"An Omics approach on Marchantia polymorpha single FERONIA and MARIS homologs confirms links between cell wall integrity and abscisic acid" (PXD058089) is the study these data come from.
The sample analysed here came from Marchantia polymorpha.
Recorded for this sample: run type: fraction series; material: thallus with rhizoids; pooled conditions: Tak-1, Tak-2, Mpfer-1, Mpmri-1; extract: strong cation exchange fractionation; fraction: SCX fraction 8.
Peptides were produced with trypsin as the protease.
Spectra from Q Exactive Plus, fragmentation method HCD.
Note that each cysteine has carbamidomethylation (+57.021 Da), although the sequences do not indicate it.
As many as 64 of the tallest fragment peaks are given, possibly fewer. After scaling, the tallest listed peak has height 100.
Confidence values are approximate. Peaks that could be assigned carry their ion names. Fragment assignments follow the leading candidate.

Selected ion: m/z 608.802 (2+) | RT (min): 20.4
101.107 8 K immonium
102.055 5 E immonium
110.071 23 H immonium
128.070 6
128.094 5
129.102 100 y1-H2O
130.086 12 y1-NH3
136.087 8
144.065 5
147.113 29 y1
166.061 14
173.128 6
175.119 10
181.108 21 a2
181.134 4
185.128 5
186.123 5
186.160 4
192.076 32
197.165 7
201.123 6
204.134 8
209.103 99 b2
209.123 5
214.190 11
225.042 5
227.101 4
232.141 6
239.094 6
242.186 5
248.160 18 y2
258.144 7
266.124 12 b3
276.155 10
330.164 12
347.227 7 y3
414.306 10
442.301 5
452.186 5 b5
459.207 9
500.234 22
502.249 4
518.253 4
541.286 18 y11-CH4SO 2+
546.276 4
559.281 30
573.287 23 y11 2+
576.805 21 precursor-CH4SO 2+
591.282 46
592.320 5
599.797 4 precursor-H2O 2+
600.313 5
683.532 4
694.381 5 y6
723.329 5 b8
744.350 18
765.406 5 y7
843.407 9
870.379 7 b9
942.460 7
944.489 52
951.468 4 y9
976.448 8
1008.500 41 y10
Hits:
1. AHGGEASIM(ox)VTK (99%)
Molecular formula: C50H85N15O18S
Monoisotopic mass: 1215.5918 Da
Bonds covered: 9 of 11
Protein: mannose-1-phosphate guanylyltransferase (AXG93_4893s1040, A0A176WHS8)